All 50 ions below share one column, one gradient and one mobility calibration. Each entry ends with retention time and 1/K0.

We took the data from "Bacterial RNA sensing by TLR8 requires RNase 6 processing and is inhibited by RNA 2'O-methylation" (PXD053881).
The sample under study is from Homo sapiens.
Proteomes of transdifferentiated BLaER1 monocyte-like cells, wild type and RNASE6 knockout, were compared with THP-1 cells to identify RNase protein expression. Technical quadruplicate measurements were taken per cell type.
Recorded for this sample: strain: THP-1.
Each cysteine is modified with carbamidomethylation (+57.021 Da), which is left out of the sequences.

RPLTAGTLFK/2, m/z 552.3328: 31.2 min, 1/K0 0.888
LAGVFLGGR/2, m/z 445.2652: 44.3 min, 1/K0 0.785
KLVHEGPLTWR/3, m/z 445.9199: 26.5 min, 1/K0 0.757
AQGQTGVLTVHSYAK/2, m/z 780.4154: 21.4 min, 1/K0 1.069
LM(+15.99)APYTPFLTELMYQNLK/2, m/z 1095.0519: 90.7 min, 1/K0 1.231
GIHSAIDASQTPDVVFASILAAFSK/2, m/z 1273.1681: 95.1 min, 1/K0 1.300
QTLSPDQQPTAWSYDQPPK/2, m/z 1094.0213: 52.8 min, 1/K0 1.178
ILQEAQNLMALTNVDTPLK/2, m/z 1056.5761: 83.8 min, 1/K0 1.234
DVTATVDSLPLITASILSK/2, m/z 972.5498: 93.1 min, 1/K0 1.160
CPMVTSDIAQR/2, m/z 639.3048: 27.2 min, 1/K0 0.945
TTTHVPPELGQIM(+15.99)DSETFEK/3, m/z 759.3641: 55.6 min, 1/K0 0.899
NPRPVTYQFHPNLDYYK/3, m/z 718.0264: 49.5 min, 1/K0 0.927
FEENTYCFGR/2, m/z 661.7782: 37.9 min, 1/K0 0.944
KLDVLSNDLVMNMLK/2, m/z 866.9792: 82.3 min, 1/K0 1.120
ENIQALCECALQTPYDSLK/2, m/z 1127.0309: 74.5 min, 1/K0 1.240
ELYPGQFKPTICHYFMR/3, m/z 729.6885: 67.5 min, 1/K0 0.926
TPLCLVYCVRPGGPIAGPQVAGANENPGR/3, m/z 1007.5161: 70.4 min, 1/K0 1.041
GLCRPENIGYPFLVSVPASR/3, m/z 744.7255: 73.4 min, 1/K0 0.890
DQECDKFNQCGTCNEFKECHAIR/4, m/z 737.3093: 29.2 min, 1/K0 0.922
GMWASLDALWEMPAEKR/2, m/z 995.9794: 86.2 min, 1/K0 1.255
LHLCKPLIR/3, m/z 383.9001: 20.9 min, 1/K0 0.756
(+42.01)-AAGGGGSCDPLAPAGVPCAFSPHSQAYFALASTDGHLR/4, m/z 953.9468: 82.1 min, 1/K0 1.150
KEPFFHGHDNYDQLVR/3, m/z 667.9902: 34.5 min, 1/K0 0.854
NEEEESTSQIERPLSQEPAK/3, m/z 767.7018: 31.1 min, 1/K0 0.892
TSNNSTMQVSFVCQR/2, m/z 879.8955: 41.7 min, 1/K0 1.075
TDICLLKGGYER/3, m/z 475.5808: 25.7 min, 1/K0 0.745
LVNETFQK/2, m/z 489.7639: 16.6 min, 1/K0 0.830
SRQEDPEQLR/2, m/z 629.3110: 7.7 min, 1/K0 0.923
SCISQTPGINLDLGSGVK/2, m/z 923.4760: 66.0 min, 1/K0 1.131
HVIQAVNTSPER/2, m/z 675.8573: 11.4 min, 1/K0 0.949
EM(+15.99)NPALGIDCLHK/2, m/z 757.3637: 36.8 min, 1/K0 1.004
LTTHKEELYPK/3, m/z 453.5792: 9.1 min, 1/K0 0.778
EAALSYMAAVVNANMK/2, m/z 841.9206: 81.7 min, 1/K0 1.160
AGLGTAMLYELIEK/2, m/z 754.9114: 86.4 min, 1/K0 1.072
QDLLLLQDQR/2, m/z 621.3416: 54.8 min, 1/K0 0.940
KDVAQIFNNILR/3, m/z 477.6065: 70.7 min, 1/K0 0.790
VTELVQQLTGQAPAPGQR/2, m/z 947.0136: 60.1 min, 1/K0 1.135
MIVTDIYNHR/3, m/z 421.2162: 38.7 min, 1/K0 0.755
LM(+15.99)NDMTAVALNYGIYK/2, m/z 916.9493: 66.3 min, 1/K0 1.102
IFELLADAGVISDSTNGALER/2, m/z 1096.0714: 86.8 min, 1/K0 1.249
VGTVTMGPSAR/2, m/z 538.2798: 16.6 min, 1/K0 0.862
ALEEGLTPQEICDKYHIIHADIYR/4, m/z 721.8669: 68.6 min, 1/K0 0.971
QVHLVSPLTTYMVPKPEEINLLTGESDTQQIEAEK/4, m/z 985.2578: 83.3 min, 1/K0 0.960
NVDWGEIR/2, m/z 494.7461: 39.8 min, 1/K0 0.819
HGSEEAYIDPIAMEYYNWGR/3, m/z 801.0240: 78.8 min, 1/K0 0.942
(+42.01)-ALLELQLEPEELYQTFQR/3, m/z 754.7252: 92.7 min, 1/K0 0.979
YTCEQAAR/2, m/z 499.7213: 6.1 min, 1/K0 0.835
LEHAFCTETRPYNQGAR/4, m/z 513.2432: 18.4 min, 1/K0 0.803
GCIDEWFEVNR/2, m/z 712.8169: 70.4 min, 1/K0 0.958
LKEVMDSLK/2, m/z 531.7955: 22.0 min, 1/K0 0.884